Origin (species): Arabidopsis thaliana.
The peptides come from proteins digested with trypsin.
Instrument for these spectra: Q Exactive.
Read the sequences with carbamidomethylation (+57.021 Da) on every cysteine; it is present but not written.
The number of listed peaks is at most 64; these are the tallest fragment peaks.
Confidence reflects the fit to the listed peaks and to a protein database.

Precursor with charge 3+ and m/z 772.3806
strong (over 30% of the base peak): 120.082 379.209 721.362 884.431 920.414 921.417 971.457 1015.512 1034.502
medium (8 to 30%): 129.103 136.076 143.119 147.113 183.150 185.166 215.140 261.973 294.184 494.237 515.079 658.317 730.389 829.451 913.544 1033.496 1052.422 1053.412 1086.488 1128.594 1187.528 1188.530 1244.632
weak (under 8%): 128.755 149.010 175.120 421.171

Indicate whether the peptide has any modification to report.
No.

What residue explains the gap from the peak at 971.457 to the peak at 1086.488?
Difference 115.031, in line with aspartate (D) (residue mass 115.027).

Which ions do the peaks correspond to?
* 175.120 = y1
* 379.209 = y3
* 494.237 = y4
* 721.362 = y6
* 884.431 = y7
* 971.457 = y8
* 1086.488 = y9
* 1187.528 = y10
* 730.389 = b6
* 829.451 = b7
* 1015.512 = b9
* 1128.594 = b10
* 1033.496 = b18-H2O++
* 215.140 = internal LT
* 120.082 = immonium F
* 136.076 = immonium Y
* 1188.530 = y10 M+1

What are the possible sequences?
KPEFDLVEGLTDSYNLDFGR (confidence 99%)

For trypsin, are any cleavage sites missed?
None.